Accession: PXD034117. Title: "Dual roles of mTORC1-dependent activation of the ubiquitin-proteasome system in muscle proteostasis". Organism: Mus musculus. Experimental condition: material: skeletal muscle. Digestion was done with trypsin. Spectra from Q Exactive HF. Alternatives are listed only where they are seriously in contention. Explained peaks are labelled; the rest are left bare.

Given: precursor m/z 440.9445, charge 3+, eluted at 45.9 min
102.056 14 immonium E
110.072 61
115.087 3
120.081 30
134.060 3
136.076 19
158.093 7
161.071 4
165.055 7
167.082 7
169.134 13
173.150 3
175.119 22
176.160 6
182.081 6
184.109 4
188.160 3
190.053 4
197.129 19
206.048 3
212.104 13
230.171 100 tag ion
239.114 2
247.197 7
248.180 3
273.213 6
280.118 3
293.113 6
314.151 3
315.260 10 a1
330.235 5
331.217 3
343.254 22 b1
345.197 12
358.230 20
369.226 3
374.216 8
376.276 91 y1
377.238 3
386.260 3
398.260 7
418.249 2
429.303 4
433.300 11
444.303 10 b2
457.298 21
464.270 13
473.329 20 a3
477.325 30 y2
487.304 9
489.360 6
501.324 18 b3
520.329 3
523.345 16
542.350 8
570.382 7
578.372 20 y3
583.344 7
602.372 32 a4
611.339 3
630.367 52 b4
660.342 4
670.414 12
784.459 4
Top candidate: (tmt)-ITGEITTK(tmt) (almost certain, 99%)
PTMs: a TMT 6/10/11-plex tag on the N-terminus and a TMT 6/10/11-plex tag on K8
Molecular formula: C53[13C]8H107N11[15N]2O18
Intensity explained: 48%
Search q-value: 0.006
From protein: Titin (Ttn, A2ASS6)
Protein positions: 538-545